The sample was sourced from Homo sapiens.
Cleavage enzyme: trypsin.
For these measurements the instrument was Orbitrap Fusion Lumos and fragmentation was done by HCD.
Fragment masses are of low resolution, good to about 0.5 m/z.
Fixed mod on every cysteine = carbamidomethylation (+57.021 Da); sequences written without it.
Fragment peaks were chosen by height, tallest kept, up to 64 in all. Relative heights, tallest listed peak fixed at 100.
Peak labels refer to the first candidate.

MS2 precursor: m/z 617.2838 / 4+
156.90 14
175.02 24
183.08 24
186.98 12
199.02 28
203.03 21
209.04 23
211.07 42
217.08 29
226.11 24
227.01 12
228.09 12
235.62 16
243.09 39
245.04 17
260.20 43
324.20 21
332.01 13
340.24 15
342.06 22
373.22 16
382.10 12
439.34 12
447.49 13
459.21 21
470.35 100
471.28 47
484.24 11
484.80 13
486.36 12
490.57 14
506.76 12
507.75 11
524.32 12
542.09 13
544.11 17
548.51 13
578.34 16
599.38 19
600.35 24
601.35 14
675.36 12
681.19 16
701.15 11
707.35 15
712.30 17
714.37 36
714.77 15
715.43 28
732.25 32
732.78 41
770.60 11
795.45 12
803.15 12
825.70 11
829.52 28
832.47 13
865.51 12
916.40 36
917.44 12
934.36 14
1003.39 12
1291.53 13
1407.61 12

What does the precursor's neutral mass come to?
Using (m/z − 1.00728) × 4, the mass is 2465.106 Da.

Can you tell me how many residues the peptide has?
22 residues.

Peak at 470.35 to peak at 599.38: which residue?
The spacing comes out at 129.03. That corresponds to glutamate (E), residue mass 129.04.

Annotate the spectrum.
260.20,y2+ +IK
373.22,y3+ +L
470.35,y4+ +P
235.62,y4++
599.38,y5+ +E
714.37,y6+ +D
829.52,y7+ +D
243.09,b2+ +NQ
934.36,b17++
226.11,b2-NH3+
459.21,b8++ or y8++
732.25,y13++ or b13++
916.40,b8+ or y8+
1003.39,y9+ or b9+

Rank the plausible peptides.
NQNSSKKESESEDSSDDEPLIK [near certain]